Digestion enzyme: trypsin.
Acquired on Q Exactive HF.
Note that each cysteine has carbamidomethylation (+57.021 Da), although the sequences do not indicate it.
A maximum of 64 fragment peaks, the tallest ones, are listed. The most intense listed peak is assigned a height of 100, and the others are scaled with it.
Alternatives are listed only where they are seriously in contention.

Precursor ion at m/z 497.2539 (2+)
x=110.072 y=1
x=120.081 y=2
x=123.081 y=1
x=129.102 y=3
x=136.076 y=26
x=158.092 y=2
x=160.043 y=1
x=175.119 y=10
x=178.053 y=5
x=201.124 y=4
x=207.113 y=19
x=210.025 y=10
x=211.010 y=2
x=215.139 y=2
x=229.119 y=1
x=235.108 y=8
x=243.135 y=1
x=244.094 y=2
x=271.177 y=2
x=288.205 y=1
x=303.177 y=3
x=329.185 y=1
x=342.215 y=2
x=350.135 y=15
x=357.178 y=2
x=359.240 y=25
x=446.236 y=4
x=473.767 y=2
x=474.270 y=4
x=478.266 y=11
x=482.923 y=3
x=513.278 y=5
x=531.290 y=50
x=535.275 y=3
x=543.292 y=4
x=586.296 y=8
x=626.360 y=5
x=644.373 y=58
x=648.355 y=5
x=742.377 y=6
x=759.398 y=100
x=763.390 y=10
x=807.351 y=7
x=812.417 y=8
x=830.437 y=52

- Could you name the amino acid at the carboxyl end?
  R, that is, arginine.

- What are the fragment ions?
  y1: 175.119
y2: 288.205
y3: 359.240
y4: 474.270
y5: 531.290
y6: 644.373
y7: 759.398
y8: 830.437
b2: 235.108
b3: 350.135
y1-NH3: 158.092
y2-NH3: 271.177
y3-NH3: 342.215
y5-H2O: 513.278
y6-H2O: 626.360
y7-NH3: 742.377
a2: 207.113
DI-CO internal: 201.124
DI internal: 229.119
GDA internal: 244.094
ADIG internal: 357.178
immonium Y: 136.076

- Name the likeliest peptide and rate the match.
  YADIGDALR
Reliability: 0.99

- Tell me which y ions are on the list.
  y1, y2, y3, y4, y5, y6, y7 and y8.